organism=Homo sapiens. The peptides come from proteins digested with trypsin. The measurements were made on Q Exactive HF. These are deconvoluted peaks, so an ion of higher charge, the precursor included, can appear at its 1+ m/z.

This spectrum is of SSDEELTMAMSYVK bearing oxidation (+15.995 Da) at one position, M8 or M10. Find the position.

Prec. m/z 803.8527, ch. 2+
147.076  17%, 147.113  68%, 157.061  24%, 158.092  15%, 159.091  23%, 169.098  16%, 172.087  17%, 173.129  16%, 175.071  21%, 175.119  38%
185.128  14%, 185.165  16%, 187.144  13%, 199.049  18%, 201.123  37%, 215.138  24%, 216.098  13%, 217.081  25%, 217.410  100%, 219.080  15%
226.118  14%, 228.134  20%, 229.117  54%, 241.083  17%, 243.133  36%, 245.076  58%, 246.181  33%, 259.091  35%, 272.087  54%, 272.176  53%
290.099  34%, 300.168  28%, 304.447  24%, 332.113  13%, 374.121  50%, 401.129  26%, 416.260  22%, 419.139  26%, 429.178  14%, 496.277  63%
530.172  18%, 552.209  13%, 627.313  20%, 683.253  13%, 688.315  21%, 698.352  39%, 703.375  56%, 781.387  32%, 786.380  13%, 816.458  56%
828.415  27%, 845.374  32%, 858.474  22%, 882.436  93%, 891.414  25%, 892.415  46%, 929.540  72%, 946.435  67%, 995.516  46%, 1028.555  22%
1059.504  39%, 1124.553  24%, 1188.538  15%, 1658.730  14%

The modification resides on M8; written in full, SSDEELTM[Oxidation]AMSYVK. On the basis of y5 at 627.313 and y6 at 698.352, the site that fits is M8, not M10.

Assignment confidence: high, 99%
Matched peaks:
a2 147.08
y1 147.11
b2-H2O 157.06
b2 175.07
y2 246.18
b3-H2O 272.09
b3 290.10
internal DEE 374.12
b4-H2O 401.13
b4 419.14
y4 496.28
b5-H2O 530.17
y5 627.31
y6 698.35
y7-CH4SO 781.39
y7 845.37
y8-CH4SO 882.44
y8 946.44
y9-CH4SO 995.52
y9 1059.50